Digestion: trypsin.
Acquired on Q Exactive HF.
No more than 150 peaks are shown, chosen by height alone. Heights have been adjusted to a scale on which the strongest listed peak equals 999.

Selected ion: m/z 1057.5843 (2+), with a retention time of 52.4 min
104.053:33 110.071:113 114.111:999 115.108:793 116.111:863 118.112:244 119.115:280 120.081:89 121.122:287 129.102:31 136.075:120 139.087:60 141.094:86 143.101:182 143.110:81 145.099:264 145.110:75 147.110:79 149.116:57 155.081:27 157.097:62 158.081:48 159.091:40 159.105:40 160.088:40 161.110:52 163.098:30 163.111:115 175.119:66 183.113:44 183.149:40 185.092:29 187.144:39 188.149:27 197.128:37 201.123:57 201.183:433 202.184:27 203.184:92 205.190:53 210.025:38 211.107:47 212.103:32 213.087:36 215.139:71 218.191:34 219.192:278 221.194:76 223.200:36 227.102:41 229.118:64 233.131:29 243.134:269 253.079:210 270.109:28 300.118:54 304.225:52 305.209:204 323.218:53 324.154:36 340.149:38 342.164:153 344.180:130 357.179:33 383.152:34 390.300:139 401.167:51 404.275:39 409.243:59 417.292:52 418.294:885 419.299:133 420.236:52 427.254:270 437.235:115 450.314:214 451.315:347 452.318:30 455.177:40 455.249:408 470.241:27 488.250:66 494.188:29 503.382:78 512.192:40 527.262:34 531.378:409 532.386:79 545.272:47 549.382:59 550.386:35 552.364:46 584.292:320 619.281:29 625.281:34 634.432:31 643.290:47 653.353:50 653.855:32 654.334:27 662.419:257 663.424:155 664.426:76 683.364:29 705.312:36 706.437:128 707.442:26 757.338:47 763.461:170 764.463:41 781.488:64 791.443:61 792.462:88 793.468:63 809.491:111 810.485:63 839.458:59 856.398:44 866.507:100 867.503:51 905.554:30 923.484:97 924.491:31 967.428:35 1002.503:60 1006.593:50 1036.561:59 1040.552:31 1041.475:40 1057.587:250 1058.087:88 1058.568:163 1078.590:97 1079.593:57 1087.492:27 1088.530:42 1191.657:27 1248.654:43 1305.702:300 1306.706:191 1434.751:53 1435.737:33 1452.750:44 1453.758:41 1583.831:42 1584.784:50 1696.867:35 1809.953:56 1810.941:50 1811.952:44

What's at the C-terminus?
K (lysine).

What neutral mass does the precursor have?
2113.154 Da, the result of (m/z minus 1.00728) times 2.

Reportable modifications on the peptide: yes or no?
Yes. To report: an iTRAQ 8-plex tag on the N-terminus, carbamidomethylation on C9 and an iTRAQ 8-plex tag on K14.

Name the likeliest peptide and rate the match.
- [+304.2054]-LIMFGPDIC[+57.0215]GPGTK[+304.2054] | high, 99%

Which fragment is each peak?
y1 (451.315) | y2 (552.364) | y4 (706.437) | y5 (763.461) | y6 (923.484) | y7 (1036.561) | y9 (1248.654) | y11 (1452.750) | y13 (1696.867) | b1 (418.294) | b2 (531.378) | b3 (662.419) | b4 (809.491) | b5 (866.507) | b7 (1078.590) | b8 (1191.657) | y11-H2O (1434.751) | y11-NH3 (1435.737) | a1 (390.300) | a2 (503.382) | a3 (634.432) | a4 (781.488) | p 2+ (1057.587) | internal GPG (212.103) | internal GPD (270.109) | imm(M) (104.053) | reporter (114.111) | reporter (115.108) | reporter (116.111) | reporter (118.112) | reporter (119.115) | reporter (121.122) | b1 isotope (419.299) | y1 isotope (452.318) | b2 isotope (532.386) | b3 isotope (663.424) | b3 2nd isotope (664.426) | y4 isotope (707.442) | y5 isotope (764.463) | b5 isotope (867.503) | y6 isotope (924.491) | p 2+ isotope (1058.087) | b7 isotope (1079.593) | y11 isotope (1453.758)

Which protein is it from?
Calreticulin (C7M84_018666, A0A3R7PYG5), residues 127 to 140 (not unique: other genes encoding it, 1).

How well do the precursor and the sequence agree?
The error is +0.7 ppm relative to the theoretical m/z of 1057.5835.

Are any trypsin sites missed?
Missed sites: 0.